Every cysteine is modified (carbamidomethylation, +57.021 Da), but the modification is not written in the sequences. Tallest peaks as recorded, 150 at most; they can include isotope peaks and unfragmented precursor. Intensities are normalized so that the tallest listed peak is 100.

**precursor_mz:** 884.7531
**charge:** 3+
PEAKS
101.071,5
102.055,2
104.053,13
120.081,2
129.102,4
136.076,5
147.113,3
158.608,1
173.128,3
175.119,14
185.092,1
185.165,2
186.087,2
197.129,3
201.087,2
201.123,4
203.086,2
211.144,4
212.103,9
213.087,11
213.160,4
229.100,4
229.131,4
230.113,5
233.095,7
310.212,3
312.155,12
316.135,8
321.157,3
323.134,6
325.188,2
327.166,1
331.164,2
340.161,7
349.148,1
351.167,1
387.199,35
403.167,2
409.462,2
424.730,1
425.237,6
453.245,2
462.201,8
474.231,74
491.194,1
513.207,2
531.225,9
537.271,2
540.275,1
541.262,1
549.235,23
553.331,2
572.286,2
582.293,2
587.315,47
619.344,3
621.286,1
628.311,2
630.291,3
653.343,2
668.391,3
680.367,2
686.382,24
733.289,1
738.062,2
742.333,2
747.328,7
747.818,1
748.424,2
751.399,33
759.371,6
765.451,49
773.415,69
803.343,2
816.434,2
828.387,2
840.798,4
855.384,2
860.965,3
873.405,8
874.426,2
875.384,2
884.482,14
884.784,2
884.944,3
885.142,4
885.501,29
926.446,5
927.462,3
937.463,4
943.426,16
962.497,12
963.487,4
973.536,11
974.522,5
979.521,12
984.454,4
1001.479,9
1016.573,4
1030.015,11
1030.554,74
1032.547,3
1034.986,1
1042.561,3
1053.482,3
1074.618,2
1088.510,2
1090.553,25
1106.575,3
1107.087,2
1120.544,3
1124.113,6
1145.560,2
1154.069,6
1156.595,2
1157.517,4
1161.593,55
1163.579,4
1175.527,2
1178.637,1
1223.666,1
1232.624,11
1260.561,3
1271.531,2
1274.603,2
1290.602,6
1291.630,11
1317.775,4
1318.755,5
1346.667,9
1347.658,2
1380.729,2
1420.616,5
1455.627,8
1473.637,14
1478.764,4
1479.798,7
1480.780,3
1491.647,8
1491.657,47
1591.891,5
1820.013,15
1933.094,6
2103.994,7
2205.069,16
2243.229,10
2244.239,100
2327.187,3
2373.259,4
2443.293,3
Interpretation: MTTQSPLNQSSMNAMGSLSVLSPDR
Estimated confidence: high
Mods: none
Formula: C107H182N32O40S3
Theoretical neutral mass: 2651.2353 Da
Cleavages seen: 18 of 24
Precursor neutral mass: 2651.237 Da
Order not fixed by the main ion series: M1-T2, T3-Q4, P6-L7, N8-Q9, S17-L18, P23-D24
Annotation: 101.071 immonium Q; 104.053 immonium M; 173.128 internal SL-CO; 175.119 y1; 185.092 internal SP; 185.165 internal VL-CO; 186.087 internal NA; 201.123 internal SL; 203.086 internal AM; 211.144 internal PL; 212.103 internal TQ-H2O; 213.087 internal PD; 213.160 internal VL; 230.113 internal TQ; 233.095 b2; 316.135 b3-H2O; 325.188 internal PLN; 331.164 internal TTQ; 387.199 y3; 453.245 internal PLNQ; 462.201 b4; 474.231 y4; 531.225 b5-H2O; 540.275 internal PLNQS; 549.235 b5; 587.315 y5; 686.382 y6; 759.371 b7; 773.415 y7; 973.536 y9; 984.454 b9-NH3; 1001.479 b9; 1030.554 y10; 1088.510 b10; 1157.517 b11-H2O; 1161.593 y11; 1175.527 b11; 1232.624 y12; 1346.667 y13; 1420.616 b13; 1473.637 b14-H2O; 1491.657 b14

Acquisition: The sample under study is from Homo sapiens. Sample details: strain: HCT116; material: cells; treatment: DSP crosslinking; extract: immunoprecipitation, on-bead tryptic digest. The proteins were cleaved with trypsin. Recorded on Q Exactive Plus. Note that fragments of known charge are reported as if singly charged.